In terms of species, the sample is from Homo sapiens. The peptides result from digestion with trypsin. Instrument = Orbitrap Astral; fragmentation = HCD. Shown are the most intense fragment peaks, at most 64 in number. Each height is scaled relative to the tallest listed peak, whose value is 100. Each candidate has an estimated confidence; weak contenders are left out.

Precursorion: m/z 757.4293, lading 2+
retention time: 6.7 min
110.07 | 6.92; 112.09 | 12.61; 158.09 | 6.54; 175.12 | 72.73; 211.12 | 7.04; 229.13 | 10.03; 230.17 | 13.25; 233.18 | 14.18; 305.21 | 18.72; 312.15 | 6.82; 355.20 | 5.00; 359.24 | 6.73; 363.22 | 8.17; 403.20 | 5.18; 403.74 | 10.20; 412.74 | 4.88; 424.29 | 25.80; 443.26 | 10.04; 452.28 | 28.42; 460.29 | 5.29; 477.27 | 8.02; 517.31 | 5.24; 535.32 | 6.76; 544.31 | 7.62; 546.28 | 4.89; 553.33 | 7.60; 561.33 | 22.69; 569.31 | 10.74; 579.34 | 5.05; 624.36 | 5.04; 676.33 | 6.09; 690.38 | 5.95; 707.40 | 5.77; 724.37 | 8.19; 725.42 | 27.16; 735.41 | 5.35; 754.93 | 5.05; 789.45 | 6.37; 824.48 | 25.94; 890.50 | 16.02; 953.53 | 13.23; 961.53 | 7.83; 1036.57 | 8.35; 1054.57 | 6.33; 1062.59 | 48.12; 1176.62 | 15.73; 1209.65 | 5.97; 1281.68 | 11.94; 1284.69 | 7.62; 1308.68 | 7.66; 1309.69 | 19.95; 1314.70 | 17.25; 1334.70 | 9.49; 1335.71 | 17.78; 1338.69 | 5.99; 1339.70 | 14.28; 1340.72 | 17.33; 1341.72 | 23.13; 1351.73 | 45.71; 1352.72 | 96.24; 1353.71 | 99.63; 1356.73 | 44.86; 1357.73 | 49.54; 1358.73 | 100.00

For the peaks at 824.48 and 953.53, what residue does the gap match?
The match is glutamate (E): gap 129.05, residue mass 129.04.

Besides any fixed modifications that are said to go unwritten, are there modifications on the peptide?
Yes, modified as follows: a TMTpro tag on the N-terminus.

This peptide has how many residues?
Length: 11 residues.

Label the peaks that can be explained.
175.12 = y1; 359.24 = y3; 460.29 = y4; 561.33 = y5; 690.38 = y6; 789.45 = y7; 890.50 = y8; 961.53 = y9; 1062.59 = y10; 452.28 = b1; 553.33 = b2; 624.36 = b3; 725.42 = b4; 824.48 = b5; 953.53 = b6; 1054.57 = b7; 158.09 = y1-NH3; 229.13 = y2-NH3; 443.26 = y4-NH3; 544.31 = y5-NH3; 535.32 = b2-H2O; 707.40 = b4-H2O; 1036.57 = b7-H2O; 424.29 = a1; 112.09 = immonium R-NH3; 305.21 = tag ion

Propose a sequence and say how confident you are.
[TMTpro]-FTATVETTIAR
How sure: confident
Lower-ranked matches: none

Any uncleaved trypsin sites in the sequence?
It has none.

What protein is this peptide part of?
LIM and calponin homology domains-containing protein 1 (LIMCH1, Q9UPQ0), residues 499 to 509.

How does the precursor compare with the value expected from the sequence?
The m/z calculates to 757.4309, so the error is -2.1 ppm.

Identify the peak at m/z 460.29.
The identity of the m/z 460.29 peak is y4: the last 4 residues (TIAR), charge 1+.